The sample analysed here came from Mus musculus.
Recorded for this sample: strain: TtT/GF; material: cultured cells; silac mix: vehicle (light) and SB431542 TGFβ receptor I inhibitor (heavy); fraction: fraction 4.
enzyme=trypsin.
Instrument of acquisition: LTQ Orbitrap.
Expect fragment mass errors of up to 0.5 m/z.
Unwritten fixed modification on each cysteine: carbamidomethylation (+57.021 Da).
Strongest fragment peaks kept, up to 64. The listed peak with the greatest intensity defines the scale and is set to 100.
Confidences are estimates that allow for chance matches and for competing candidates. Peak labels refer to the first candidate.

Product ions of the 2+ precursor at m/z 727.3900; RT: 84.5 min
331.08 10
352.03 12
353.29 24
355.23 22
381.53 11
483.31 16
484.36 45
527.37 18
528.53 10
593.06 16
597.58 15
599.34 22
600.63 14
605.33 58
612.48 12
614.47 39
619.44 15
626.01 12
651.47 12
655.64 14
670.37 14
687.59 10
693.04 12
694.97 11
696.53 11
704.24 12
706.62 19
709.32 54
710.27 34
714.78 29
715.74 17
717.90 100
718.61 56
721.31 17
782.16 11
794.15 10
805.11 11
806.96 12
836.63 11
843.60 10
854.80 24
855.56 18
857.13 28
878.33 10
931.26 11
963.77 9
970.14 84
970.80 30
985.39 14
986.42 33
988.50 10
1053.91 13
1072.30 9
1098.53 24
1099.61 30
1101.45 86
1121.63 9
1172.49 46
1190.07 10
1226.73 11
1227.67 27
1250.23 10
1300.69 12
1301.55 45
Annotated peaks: 353.29 y3; 355.23 b3; 484.36 y4; 597.58 y5; 599.34 b5; 614.47 y10++; 717.90 precursor-H2O++; 986.42 y8; 1099.61 y9; 1101.45 b9; 1172.49 b10; 1227.67 y10; 1301.55 b11
Best match: LIQLMEEIMAEK[+6.0201]
Est. probability: 99%
Alternative assignments: -
Mods: a heavy SILAC label on K12
Molecular formula: C57[13C]6H110N14O20S2
Explained intensity: 37%
Bond coverage: 9 of 11
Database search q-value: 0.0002
From protein: Probable ATP-dependent RNA helicase DDX17 (Ddx17, Q501J6)
Measured neutral mass: 1452.765 Da
Stretches of unproven order: none